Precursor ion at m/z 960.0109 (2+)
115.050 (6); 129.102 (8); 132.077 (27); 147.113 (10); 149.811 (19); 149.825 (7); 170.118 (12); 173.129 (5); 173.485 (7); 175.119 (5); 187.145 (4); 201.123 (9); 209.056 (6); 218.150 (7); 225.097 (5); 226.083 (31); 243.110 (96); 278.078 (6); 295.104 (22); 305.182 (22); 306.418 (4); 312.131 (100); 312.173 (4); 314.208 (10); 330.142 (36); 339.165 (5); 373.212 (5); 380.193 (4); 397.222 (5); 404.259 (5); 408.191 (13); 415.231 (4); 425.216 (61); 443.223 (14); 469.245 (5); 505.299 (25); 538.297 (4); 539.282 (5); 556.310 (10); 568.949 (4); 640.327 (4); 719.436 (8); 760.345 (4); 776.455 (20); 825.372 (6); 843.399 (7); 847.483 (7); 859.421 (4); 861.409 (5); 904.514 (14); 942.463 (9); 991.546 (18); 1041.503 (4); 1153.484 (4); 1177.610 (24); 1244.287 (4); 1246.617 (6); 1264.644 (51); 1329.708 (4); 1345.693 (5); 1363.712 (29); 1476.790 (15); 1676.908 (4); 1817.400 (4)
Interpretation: NQSIIVSGESGAGK[+86.0368]TVSAK, probability 0.90
Modified residues: hydroxyisobutyrylation on K14 | Elemental formula: C80H139N23O31 | Calculated mass: 1918.0007 Da | Matched intensity: 74% | Bonds covered: 15 of 18 | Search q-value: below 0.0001 | Residues the ladder does not order: N1-Q2, G8-E9, T15-V16
What each peak is:
- 147.11: y1
- 218.15: y2
- 305.18: y3
- 505.30: y5
- 719.44: y6
- 776.46: y7
- 847.48: y8
- 904.51: y9
- 991.55: y10
- 1177.61: y12
- 1264.64: y13
- 1363.71: y14
- 1476.79: y15
- 1676.91: y17
- 243.11: b2
- 330.14: b3
- 443.22: b4
- 556.31: b5
- 129.10: y1-H2O
- 201.12: y2-NH3
- 1246.62: y13-H2O
- 1345.69: y14-H2O
- 225.10: b2-H2O
- 226.08: b2-NH3
- 312.13: b3-H2O
- 425.22: b4-H2O
- 538.30: b5-H2O
- 539.28: b5-NH3
- 415.23: a4
- 314.21: int SII
- 373.21: int GK[+86.0368]T

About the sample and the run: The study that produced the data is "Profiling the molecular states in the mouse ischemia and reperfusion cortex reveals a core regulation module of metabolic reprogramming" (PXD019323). The origin of the sample is Mus musculus. The sample was digested using trypsin. The instrument in this experiment was Q Exactive Plus; ions were fragmented by HCD.